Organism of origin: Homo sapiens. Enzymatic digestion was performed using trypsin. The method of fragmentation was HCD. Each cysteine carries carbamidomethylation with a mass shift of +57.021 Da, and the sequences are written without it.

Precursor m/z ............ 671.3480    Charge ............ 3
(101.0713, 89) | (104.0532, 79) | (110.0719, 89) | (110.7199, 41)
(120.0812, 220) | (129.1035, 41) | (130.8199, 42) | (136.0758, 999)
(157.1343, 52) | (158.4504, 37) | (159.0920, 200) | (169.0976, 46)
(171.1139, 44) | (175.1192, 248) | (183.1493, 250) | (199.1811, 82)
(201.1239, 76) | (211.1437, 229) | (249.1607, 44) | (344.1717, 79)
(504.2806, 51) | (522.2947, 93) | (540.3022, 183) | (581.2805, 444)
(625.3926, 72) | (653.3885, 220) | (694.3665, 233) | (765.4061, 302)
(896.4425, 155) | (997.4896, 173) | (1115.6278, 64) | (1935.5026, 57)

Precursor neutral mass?
Computed: 2011.022 Da. Method: (m/z − 1.00728) × 3.

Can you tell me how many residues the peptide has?
The peptide is 17 residues long.

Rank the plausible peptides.
PLLTDLYQATMALGYWR
P(correct): 99%

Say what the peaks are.
101.07 -> imm(Q) | 104.05 -> imm(M) | 136.08 -> imm(Y) | 159.09 -> imm(W) | 171.11 -> int. LG | 175.12 -> y1 | 183.15 -> a2 | 211.14 -> b2 | 344.17 -> y2-NH3 | 522.29 -> b5-H2O | 540.30 -> b5 | 581.28 -> y4 | 625.39 -> a6 | 653.39 -> b6 | 694.37 -> y5 | 765.41 -> y6 | 896.44 -> y7 | 997.49 -> y8

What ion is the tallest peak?
m/z 136.0758 is assigned as imm(Y), that is, the immonium ion of tyrosine.

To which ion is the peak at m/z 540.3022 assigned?
m/z 540.3022 is b5: the first 5 residues (PLLTD), charge 1+.

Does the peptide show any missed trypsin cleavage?
Zero missed sites.

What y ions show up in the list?
y1, y4, y5, y6, y7 and y8.